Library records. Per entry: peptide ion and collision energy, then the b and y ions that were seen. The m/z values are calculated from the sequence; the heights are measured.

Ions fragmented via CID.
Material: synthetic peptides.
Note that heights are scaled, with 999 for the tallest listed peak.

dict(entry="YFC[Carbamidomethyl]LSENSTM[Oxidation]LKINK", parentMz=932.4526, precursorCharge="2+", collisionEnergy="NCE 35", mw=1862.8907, data=[
    (311.139, 57, "b2"),
    (374.240, 114, "y3"),
    (471.170, 200, "b3"),
    (502.335, 171, "y4"),
    (584.254, 86, "b4"),
    (597.313, 57, "y10²⁺"),
    (615.419, 114, "y5"),
    (640.829, 29, "y11²⁺"),
    (671.286, 913, "b5"),
    (697.371, 57, "y12²⁺"),
    (745.836, 86, "b12²⁺"),
    (762.454, 371, "y6"),
    (777.387, 314, "y13²⁺"),
    (800.328, 57, "b6"),
    (850.921, 57, "y14²⁺"),
    (859.400, 114, "b14²⁺"),
    (863.502, 86, "y7"),
    (914.371, 999, "b7"),
    (950.534, 86, "y8"),
    (1001.403, 29, "b8"),
    (1064.577, 200, "y9"),
    (1193.620, 171, "y10"),
    (1249.486, 29, "b10"),
    (1280.651, 457, "y11"),
    (1362.570, 86, "b11"),
    (1393.736, 114, "y12"),
    (1490.665, 86, "b12"),
    (1603.750, 171, "b13")
])

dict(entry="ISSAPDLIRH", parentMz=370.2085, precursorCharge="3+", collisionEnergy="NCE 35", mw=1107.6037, data=[
    (156.077, 30, "y1"),
    (201.123, 130, "b2"),
    (213.135, 20, "y3²⁺"),
    (269.677, 70, "y4²⁺"),
    (312.178, 20, "y2"),
    (375.716, 120, "y6²⁺"),
    (411.235, 50, "y7²⁺"),
    (425.262, 30, "y3"),
    (454.751, 999, "y8²⁺"),
    (477.274, 10, "b9²⁺"),
    (498.267, 599, "y9²⁺"),
    (538.346, 10, "y4"),
    (571.272, 20, "b6"),
    (750.426, 20, "y6")
])

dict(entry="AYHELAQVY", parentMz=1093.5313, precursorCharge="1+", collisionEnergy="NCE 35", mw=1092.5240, data=[
    (372.167, 20, "b3"),
    (501.209, 70, "b4"),
    (614.293, 120, "b5"),
    (685.330, 210, "b6"),
    (813.389, 390, "b7"),
    (859.431, 50, "y7"),
    (912.457, 999, "b8")
])

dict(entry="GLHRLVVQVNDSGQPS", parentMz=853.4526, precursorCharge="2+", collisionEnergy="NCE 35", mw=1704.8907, data=[
    (388.183, 20, "y4"),
    (464.273, 20, "b4"),
    (475.215, 20, "y5"),
    (501.814, 90, "b9²⁺"),
    (558.835, 30, "b10²⁺"),
    (577.357, 30, "b5"),
    (590.242, 10, "y6"),
    (616.349, 60, "b11²⁺"),
    (659.865, 50, "b12²⁺"),
    (676.425, 240, "b6"),
    (688.376, 60, "b13²⁺"),
    (704.285, 80, "y7"),
    (752.405, 999, "b14²⁺"),
    (768.400, 70, "y14²⁺"),
    (775.494, 340, "b7"),
    (800.931, 130, "b15²⁺"),
    (803.353, 60, "y8"),
    (824.942, 40, "y15²⁺"),
    (903.552, 160, "b8"),
    (931.412, 110, "y9"),
    (1002.621, 300, "b9"),
    (1030.480, 80, "y10"),
    (1116.664, 70, "b10"),
    (1231.691, 120, "b11"),
    (1318.723, 30, "b12"),
    (1375.744, 50, "b13"),
    (1398.734, 10, "y13"),
    (1503.803, 210, "b14")
])

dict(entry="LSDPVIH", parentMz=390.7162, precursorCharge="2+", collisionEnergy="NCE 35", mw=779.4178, data=[
    (156.077, 40, "y1"),
    (201.123, 410, "b2"),
    (269.161, 20, "y2"),
    (290.658, 60, "y5²⁺"),
    (316.150, 200, "b3"),
    (334.174, 20, "y6²⁺"),
    (368.229, 40, "y3"),
    (465.282, 500, "y4"),
    (512.271, 20, "b5"),
    (580.309, 999, "y5"),
    (625.356, 30, "b6"),
    (667.341, 300, "y6")
])

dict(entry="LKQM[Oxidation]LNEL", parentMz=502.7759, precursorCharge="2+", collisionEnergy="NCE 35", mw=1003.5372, data=[
    (242.186, 330, "b2"),
    (261.145, 180, "y2"),
    (370.245, 100, "b3"),
    (372.707, 80, "b6²⁺"),
    (375.187, 260, "y3"),
    (437.229, 999, "b7²⁺"),
    (446.234, 60, "y7²⁺"),
    (488.271, 180, "y4"),
    (517.280, 190, "b4"),
    (630.364, 440, "b5"),
    (635.307, 80, "y5"),
    (744.407, 340, "b6"),
    (763.365, 440, "y6"),
    (873.450, 340, "b7"),
    (891.460, 100, "y7")
])

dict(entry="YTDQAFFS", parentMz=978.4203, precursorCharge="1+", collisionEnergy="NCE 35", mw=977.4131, data=[
    (380.145, 40, "b3"),
    (508.204, 90, "b4"),
    (579.241, 180, "b5"),
    (599.282, 20, "y5"),
    (714.309, 30, "y6"),
    (726.309, 490, "b6"),
    (873.378, 999, "b7")
])

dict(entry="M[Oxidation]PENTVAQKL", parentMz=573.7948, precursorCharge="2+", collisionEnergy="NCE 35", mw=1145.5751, data=[
    (245.095, 176, "b2"),
    (260.197, 382, "y2"),
    (374.138, 118, "b3"),
    (387.229, 59, "y7²⁺"),
    (388.255, 88, "y3"),
    (459.293, 558, "y4"),
    (488.181, 147, "b4"),
    (500.277, 206, "y9²⁺"),
    (508.247, 999, "b9²⁺"),
    (558.361, 382, "y5"),
    (659.409, 206, "y6"),
    (688.297, 264, "b6"),
    (759.334, 147, "b7"),
    (773.452, 323, "y7"),
    (887.393, 470, "b8"),
    (902.494, 147, "y8"),
    (999.547, 88, "y9"),
    (1015.488, 59, "b9")
])

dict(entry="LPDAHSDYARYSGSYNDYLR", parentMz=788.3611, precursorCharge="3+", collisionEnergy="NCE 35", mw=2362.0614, data=[
    (283.650, 61, "y4²⁺"),
    (326.171, 61, "b3"),
    (340.672, 49, "y5²⁺"),
    (397.208, 49, "b4"),
    (451.266, 414, "y3"),
    (494.230, 12, "y8²⁺"),
    (534.267, 134, "b5"),
    (563.767, 49, "b10²⁺"),
    (566.293, 49, "y4"),
    (621.299, 49, "b6"),
    (645.299, 49, "b11²⁺"),
    (680.336, 536, "y5"),
    (688.815, 85, "b12²⁺"),
    (697.328, 85, "y11²⁺"),
    (717.326, 61, "b13²⁺"),
    (732.847, 98, "y12²⁺"),
    (736.326, 146, "b7"),
    (760.842, 73, "b14²⁺"),
    (814.379, 634, "y13²⁺"),
    (842.374, 24, "b15²⁺"),
    (843.400, 37, "y6"),
    (871.892, 329, "y14²⁺"),
    (899.389, 49, "b8"),
    (915.408, 999, "y15²⁺"),
    (930.432, 37, "y7"),
    (956.908, 500, "b17²⁺"),
    (970.427, 12, "b9"),
    (983.938, 878, "y16²⁺"),
    (987.453, 85, "y8"),
    (1019.456, 560, "y17²⁺"),
    (1074.485, 61, "y9"),
    (1076.970, 938, "y18²⁺"),
    (1094.982, 134, "b19²⁺"),
    (1125.496, 207, "y19²⁺"),
    (1126.528, 122, "b10"),
    (1237.548, 49, "y10")
])

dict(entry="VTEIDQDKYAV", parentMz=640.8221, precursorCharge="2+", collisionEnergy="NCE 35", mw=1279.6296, data=[
    (189.123, 40, "y2"),
    (201.123, 30, "b2"),
    (330.166, 50, "b3"),
    (352.187, 50, "y3"),
    (443.250, 70, "b4"),
    (465.232, 20, "b8²⁺"),
    (480.282, 50, "y4"),
    (540.764, 40, "y9²⁺"),
    (546.764, 200, "b9²⁺"),
    (558.277, 80, "b5"),
    (582.283, 999, "b10²⁺"),
    (591.288, 110, "y10²⁺"),
    (595.309, 90, "y5"),
    (686.336, 50, "b6"),
    (723.367, 80, "y6"),
    (801.362, 70, "b7"),
    (838.394, 220, "y7"),
    (929.457, 130, "b8"),
    (951.478, 120, "y8"),
    (1080.521, 110, "y9"),
    (1092.521, 340, "b9"),
    (1163.558, 250, "b10")
])

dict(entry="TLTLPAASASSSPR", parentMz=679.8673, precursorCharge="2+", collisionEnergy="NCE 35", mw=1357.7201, data=[
    (215.139, 30, "b2"),
    (272.172, 40, "y2"),
    (316.187, 70, "b3"),
    (359.204, 50, "y3"),
    (429.271, 90, "b4"),
    (446.236, 30, "y4"),
    (465.736, 130, "y10²⁺"),
    (522.278, 70, "y11²⁺"),
    (533.268, 50, "y5"),
    (572.801, 60, "y12²⁺"),
    (597.361, 20, "b6"),
    (604.305, 40, "y6"),
    (668.398, 30, "b7"),
    (691.337, 90, "y7"),
    (755.430, 10, "b8"),
    (762.374, 40, "y8"),
    (826.467, 10, "b9"),
    (833.411, 20, "y9"),
    (913.499, 20, "b10"),
    (930.464, 999, "y10"),
    (1000.531, 40, "b11"),
    (1043.548, 50, "y11"),
    (1087.563, 20, "b12"),
    (1144.596, 90, "y12")
])

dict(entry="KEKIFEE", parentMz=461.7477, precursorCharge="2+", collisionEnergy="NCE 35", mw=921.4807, data=[
    (148.060, 214, "y1"),
    (277.103, 357, "y2"),
    (386.240, 143, "b3"),
    (388.221, 500, "b6²⁺"),
    (397.700, 214, "y6²⁺"),
    (424.171, 357, "y3"),
    (499.324, 214, "b4"),
    (537.255, 143, "y4"),
    (646.392, 357, "b5"),
    (665.350, 285, "y5"),
    (775.435, 428, "b6"),
    (794.393, 999, "y6")
])

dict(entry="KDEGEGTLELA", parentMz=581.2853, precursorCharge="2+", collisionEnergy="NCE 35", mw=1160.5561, data=[
    (203.139, 140, "y2"),
    (244.129, 20, "b2"),
    (332.182, 40, "y3"),
    (373.172, 40, "b3"),
    (415.698, 10, "b8²⁺"),
    (430.193, 20, "b4"),
    (445.266, 60, "y4"),
    (480.219, 240, "b9²⁺"),
    (536.761, 999, "b10²⁺"),
    (546.313, 20, "y5"),
    (559.236, 200, "b5"),
    (603.335, 70, "y6"),
    (616.257, 30, "b6"),
    (717.305, 140, "b7"),
    (732.377, 20, "y7"),
    (789.399, 40, "y8"),
    (830.389, 200, "b8"),
    (918.441, 10, "y9"),
    (959.432, 749, "b9"),
    (1072.516, 30, "b10")
])